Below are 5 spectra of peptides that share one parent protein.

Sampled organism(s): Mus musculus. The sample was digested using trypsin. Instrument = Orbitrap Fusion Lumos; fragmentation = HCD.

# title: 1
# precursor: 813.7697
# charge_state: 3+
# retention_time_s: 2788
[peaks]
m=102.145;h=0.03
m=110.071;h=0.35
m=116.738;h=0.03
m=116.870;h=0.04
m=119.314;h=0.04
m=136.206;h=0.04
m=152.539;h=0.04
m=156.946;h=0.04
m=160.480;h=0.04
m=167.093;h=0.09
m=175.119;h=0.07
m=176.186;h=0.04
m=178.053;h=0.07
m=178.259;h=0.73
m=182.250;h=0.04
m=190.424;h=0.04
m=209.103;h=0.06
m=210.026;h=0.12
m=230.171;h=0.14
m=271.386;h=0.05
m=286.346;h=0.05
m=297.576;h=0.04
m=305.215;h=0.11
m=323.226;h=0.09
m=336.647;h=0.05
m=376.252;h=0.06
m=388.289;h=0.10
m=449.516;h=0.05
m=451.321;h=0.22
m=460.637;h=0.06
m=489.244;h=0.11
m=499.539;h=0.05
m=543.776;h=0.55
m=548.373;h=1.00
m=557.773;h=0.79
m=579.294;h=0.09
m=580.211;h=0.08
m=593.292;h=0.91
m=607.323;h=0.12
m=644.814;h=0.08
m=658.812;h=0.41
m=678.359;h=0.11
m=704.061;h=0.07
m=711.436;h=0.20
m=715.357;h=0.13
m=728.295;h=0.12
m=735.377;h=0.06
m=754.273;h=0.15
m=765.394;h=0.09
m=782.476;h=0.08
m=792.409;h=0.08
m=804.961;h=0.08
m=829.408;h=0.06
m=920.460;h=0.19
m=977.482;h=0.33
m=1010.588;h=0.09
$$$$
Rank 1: [TMTpro]-AC[Carbamidomethyl]AAGGQGHAMIVEAYPK[TMTpro]
Reliability: firm
Other possibilities: nothing close
Explained peaks:
110.071	imm H
209.103	int(HA)
305.215	tag ion
376.252	b1
451.321	y1
548.373	y2
557.773	b9++
593.292	b10++
607.323	b3
658.812	b11++
678.359	b4
711.436	y3
715.357	b12++
735.377	b5
782.476	y4
792.409	b6
829.408	b14++
920.460	b7
977.482	b8
1010.588	y6

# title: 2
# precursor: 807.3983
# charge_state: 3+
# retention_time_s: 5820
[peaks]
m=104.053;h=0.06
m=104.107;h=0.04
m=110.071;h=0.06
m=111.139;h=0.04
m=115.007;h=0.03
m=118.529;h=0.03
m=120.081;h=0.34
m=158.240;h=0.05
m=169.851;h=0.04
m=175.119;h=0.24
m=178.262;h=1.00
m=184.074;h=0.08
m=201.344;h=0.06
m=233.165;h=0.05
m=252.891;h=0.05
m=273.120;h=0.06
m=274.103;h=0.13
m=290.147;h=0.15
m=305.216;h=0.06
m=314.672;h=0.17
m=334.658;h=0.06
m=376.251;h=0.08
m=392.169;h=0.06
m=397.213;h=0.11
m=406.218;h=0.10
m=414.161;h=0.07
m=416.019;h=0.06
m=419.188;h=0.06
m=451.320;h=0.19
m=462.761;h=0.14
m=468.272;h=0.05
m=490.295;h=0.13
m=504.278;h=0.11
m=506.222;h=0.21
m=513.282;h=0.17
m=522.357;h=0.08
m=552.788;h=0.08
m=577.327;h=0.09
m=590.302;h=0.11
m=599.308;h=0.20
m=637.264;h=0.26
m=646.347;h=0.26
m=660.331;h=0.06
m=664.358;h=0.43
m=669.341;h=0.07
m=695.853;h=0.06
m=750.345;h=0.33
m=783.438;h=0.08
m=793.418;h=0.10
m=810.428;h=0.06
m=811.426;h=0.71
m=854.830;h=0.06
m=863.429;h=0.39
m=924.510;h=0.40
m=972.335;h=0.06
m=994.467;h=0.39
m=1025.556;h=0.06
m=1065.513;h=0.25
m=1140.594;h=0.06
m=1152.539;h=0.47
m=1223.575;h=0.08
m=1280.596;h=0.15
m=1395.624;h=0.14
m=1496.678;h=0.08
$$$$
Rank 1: [TMTpro]-ANSSFLTDGASAMLIMSEDR
Reliability: firm
Other possibilities: nothing close
Explained peaks:
104.053	imm M
120.081	imm F
175.119	y1
273.120	y2-NH3
274.103	int(TDG)
290.147	y2
305.216	tag ion
376.251	b1
419.188	y3
490.295	b2
506.222	y4
577.327	b3
637.264	y5
646.347	b4-H2O
664.358	b4
750.345	y6
793.418	b5-H2O
811.426	b5
863.429	y7
924.510	b6
994.467	y8
1025.556	b7
1065.513	y9
1140.594	b8
1152.539	y10
1223.575	y11
1280.596	y12
1395.624	y13
1496.678	y14

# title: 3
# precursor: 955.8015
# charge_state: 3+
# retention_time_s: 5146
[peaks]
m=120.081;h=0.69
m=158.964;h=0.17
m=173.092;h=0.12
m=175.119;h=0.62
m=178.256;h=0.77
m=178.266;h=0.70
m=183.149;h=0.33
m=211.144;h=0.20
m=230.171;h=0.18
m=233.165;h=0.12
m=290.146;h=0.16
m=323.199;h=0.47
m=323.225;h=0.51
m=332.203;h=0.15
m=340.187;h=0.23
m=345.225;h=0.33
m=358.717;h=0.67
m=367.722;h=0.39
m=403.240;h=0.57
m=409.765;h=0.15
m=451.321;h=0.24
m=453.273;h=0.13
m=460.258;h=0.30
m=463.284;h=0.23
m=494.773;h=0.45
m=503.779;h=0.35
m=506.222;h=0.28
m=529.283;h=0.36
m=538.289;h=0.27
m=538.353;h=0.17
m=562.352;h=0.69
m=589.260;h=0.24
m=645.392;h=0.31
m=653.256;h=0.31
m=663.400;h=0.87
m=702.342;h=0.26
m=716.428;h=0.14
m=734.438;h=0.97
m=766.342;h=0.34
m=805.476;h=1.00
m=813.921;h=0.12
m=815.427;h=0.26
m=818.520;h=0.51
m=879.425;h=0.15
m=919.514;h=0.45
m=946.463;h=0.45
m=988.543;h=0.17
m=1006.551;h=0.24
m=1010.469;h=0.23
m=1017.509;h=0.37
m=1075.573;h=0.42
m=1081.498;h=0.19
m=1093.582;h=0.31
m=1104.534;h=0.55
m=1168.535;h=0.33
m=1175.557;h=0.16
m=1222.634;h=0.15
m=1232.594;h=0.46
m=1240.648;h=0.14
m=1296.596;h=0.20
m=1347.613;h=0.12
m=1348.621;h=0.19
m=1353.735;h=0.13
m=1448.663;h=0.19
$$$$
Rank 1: [TMTpro]-GTVTAANSSFLTDGASAMLIM[Oxidation]SEDR
Reliability: firm
Other possibilities: nothing close
Explained peaks:
120.081	imm F
173.092	int(TA)
175.119	y1
290.146	y2
463.284	b2
506.222	y4
562.352	b3
589.260	y5-CH4SO
645.392	b4-H2O
653.256	y5
663.400	b4
702.342	y6-CH4SO
716.428	b5-H2O
734.438	b5
766.342	y6
805.476	b6
815.427	y7-CH4SO
879.425	y7
919.514	b7
946.463	y8-CH4SO
988.543	b8-H2O
1006.551	b8
1010.469	y8
1017.509	y9-CH4SO
1075.573	b9-H2O
1081.498	y9
1093.582	b9
1104.534	y10-CH4SO
1168.535	y10
1222.634	b10-H2O
1232.594	y12-CH4SO
1240.648	b10
1296.596	y12
1347.613	y13-CH4SO
1348.621	y13-CH4SO 13C
1353.735	b11
1448.663	y14-CH4SO

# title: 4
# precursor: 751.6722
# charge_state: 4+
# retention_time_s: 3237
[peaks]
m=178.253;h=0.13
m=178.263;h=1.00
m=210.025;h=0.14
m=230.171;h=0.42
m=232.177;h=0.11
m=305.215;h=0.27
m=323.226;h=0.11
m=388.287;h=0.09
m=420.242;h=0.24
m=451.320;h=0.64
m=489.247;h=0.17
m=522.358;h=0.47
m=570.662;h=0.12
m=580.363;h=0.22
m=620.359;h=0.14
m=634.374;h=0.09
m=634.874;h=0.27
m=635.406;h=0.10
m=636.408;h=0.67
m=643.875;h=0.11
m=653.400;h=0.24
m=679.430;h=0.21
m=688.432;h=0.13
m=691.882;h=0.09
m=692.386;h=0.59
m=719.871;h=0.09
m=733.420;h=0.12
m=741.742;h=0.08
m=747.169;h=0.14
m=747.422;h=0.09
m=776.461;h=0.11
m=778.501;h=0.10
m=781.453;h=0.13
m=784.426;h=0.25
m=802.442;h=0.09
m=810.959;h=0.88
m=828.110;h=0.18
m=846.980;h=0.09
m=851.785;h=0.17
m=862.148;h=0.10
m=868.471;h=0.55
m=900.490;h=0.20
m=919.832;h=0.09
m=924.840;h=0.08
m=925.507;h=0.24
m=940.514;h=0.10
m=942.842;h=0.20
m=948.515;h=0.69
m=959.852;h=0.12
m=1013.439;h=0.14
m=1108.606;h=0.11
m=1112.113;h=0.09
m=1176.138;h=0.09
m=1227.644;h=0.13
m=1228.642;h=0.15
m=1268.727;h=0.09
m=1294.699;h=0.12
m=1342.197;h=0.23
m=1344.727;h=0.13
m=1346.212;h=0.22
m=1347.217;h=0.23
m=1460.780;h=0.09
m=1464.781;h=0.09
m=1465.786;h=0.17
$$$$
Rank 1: [TMTpro]-DTVTK[TMTpro]DN[Deamidated]GIRPSSLEQMAK[TMTpro]
Reliability: firm
Other possibilities: nothing close
Explained peaks:
305.215	tag ion
420.242	b1
451.320	y1
522.358	y2
570.662	b10+++
620.359	b3
634.874	b6++
653.400	y3
692.386	b7++
741.742	b15+++
747.169	prec-H2O++++
747.422	prec-NH3++++
781.453	y4
784.426	b16+++
802.442	y12-NH3++
810.959	y12++
828.110	b17+++
846.980	b10-NH3++
851.785	b18+++
862.148	y18+++
868.471	y13++
1112.113	b15++
1176.138	b16++
1268.727	b6
1294.699	y9

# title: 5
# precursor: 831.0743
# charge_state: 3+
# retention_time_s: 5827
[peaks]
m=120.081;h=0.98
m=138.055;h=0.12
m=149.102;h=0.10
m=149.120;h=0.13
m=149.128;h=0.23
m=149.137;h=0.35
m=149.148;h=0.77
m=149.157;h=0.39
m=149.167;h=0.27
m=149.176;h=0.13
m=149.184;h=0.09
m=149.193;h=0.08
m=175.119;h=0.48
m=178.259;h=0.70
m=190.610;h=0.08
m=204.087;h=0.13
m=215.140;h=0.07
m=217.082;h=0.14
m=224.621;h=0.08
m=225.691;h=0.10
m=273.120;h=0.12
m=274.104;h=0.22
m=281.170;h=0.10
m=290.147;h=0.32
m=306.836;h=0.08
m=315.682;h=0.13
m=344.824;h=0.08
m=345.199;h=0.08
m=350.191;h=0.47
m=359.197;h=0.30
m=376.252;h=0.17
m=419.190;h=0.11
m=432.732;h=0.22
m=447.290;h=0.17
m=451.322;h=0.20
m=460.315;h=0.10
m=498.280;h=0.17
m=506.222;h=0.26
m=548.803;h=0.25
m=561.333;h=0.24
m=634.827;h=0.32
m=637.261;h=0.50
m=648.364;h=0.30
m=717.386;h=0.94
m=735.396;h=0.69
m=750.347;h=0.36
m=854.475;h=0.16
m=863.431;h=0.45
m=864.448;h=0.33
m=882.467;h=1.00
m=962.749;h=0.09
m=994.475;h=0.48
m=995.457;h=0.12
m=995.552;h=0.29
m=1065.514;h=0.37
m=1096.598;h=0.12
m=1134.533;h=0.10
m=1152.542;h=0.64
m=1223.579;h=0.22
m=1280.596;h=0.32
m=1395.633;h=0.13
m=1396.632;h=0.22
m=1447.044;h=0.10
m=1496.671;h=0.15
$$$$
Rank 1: [TMTpro]-AANSSFLTDGASAMLIMSEDR
Reliability: firm
Other possibilities: nothing close
Explained peaks:
120.081	imm F
175.119	y1
215.140	int(LT)
217.082	int(TD)
273.120	y2-NH3
274.104	int(TDG)
290.147	y2
376.252	b1
419.190	y3
447.290	b2
506.222	y4
561.333	b3
637.261	y5
648.364	b4
717.386	b5-H2O
735.396	b5
750.347	y6
854.475	a6
863.431	y7
864.448	b6-H2O
882.467	b6
994.475	y8
995.552	b7
1065.514	y9
1096.598	b8
1134.533	y10-H2O
1152.542	y10
1223.579	y11
1280.596	y12
1395.633	y13
1396.632	y13 13C
1496.671	y14

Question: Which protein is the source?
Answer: Trifunctional enzyme subunit beta, mitochondrial (Hadhb, Q99JY0).

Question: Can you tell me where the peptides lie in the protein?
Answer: DTVTKDNGIRPSSLEQMAK (274-292), GTVTAANSSFLTDGASAMLIMSEDR (302-326), AANSSFLTDGASAMLIMSEDR (306-326), ANSSFLTDGASAMLIMSEDR (307-326), ACAAGGQGHAMIVEAYPK (458-475).

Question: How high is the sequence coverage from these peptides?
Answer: In residues: 62 of 475, or 13%.